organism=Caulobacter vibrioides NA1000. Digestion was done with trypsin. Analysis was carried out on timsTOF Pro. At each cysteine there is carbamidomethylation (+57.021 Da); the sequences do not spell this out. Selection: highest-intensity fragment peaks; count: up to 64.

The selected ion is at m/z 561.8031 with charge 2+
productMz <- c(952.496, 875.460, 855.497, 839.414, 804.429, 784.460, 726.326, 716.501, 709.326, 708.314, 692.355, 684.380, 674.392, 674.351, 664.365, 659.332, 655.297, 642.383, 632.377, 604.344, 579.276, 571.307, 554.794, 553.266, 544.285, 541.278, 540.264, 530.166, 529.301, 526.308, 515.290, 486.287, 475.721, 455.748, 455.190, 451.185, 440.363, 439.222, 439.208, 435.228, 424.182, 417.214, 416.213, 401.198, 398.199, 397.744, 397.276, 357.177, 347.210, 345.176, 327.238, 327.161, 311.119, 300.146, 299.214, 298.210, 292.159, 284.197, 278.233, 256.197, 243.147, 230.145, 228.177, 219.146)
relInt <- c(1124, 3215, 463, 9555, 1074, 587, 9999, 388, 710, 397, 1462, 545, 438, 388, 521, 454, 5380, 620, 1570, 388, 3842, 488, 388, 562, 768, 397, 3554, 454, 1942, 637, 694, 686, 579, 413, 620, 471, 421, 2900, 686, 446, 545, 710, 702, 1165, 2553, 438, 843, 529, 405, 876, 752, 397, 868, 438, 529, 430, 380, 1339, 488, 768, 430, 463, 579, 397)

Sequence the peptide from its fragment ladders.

For the precursor at m/z 561.8031 in charge state 2+, the neutral mass is 1121.592 Da.

y-ion series, C-terminus onward, starting at 19.018 (water plus a proton):
y2 311.119: +292.101 = tentatively E + Y, order unknown
y3 439.222: +128.103 = K
y4 540.264: +101.042 = T
y5 655.297: +115.033 = D
y6 726.326: +71.029 = A
y7 839.414: +113.088 = L/I
y8 952.496: +113.082 = L/I
The whole peptide (MH+) lies 170.10 above the last y ion, matching tentatively A + V, or G + L/I, order unknown

The b-ion series, read from the N-terminus, with a start of 1.007 (one proton):
b? 284.197: +283.190 = a gap, not read here
b? 397.276: +113.079 = L/I
b? 684.380: +287.104 = a gap, not read here
Remaining mass between the last b ion and MH+ - H2O: 420.21 = a gap, not read here

Partial sequence: (170.10 Da)LLADTK(292.101 Da). L stands for leucine or isoleucine, which have the same mass.

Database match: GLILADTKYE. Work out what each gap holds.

GL accounts for the 170.10 gap (calc. 170.106).
YE accounts for the 292.101 gap (calc. 292.106).
Whole peptide: calculated 1121.597 Da, measured 1121.592.

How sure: 0.99
Interpreted peaks: 311.119 y_2, 439.222 y_3, 540.264 y_4, 655.297 y_5, 726.326 y_6, 839.414 y_7, 952.496 y_8, 284.197 b_3, 397.276 b_4, 684.380 b_7, 708.314 y_6-H2O, 397.744 b_8-H2O++, 256.197 a_3, 298.210 int. ILA, 345.176 int. DTK, 401.198 int. LADT, 416.213 int. ADTK